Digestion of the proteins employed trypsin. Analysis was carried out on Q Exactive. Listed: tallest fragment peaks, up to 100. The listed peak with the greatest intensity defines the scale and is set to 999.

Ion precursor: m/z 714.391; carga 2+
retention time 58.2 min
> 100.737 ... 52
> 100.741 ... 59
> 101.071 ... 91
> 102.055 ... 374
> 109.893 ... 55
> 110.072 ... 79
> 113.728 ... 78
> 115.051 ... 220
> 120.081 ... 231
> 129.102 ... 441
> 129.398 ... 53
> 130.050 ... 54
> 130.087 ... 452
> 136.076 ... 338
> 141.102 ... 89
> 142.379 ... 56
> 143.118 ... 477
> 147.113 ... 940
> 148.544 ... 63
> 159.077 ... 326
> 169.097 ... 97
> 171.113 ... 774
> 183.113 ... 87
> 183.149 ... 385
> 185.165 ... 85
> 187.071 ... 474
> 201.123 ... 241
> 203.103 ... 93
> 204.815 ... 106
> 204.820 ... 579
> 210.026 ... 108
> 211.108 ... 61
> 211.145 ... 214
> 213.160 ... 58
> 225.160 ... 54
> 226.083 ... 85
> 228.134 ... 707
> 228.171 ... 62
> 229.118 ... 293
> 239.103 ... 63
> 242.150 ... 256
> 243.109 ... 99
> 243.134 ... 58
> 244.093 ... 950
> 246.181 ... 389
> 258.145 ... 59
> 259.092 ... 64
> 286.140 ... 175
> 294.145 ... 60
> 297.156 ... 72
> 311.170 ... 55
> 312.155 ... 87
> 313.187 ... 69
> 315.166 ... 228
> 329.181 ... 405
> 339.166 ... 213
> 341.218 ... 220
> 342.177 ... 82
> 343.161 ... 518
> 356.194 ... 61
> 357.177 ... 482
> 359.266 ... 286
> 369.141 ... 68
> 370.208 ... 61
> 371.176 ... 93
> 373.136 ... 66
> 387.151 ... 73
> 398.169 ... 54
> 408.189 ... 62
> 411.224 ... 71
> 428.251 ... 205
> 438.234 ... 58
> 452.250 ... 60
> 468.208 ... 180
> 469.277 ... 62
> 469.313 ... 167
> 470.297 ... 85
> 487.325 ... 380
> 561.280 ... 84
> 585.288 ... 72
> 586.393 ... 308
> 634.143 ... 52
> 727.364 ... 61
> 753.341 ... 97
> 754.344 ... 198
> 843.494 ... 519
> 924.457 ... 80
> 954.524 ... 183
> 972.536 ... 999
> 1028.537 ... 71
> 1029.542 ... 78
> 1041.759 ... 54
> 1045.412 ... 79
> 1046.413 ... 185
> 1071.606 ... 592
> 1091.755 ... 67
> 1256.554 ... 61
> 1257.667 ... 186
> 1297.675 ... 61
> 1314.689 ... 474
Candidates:
1) IGGEVEEQVQLVK 99%
Elemental formula: C62H106N16O22 | Calculated monoisotopic mass: 1426.7668 Da | Explained intensity: 71% | Backbone bonds with an ion: 11 of 12
Ion assignments: 101.071 (Imm-Q), 102.055 (Imm-E), 115.051 (internal GG), 129.102 (y1-H2O), 130.087 (y1-NH3), 143.118 (a2), 147.113 (y1), 159.077 (internal GE-CO), 171.113 (b2), 185.165 (internal LV-CO), 187.071 (internal GE), 201.123 (internal EV-CO), 211.108 (internal EV-H2O), 213.160 (internal LV), 226.083 (internal GGE-H2O), 228.134 (b3), 228.171 (y2-H2O), 229.118 (internal EV), 242.150 (internal QL), 244.093 (internal GGE), 246.181 (y2), 259.092 (internal EE), 286.140 (internal GEV), 329.181 (a4), 339.166 (b4-H2O), 341.218 (internal VQL), 343.161 (internal GGEV), 356.194 (internal QVQ), 357.177 (b4), 359.266 (y3), 369.141 (internal EEQ-H2O), 387.151 (internal EEQ), 438.234 (b5-H2O), 469.277 (internal QVQL), 469.313 (y4-H2O), 470.297 (y4-NH3), 487.325 (y4), 585.288 (b6), 586.393 (y5), 843.494 (y7), 954.524 (y8-H2O), 972.536 (y8), 1071.606 (y9), 1257.667 (y11), 1297.675 (y12-NH3), 1314.689 (y12)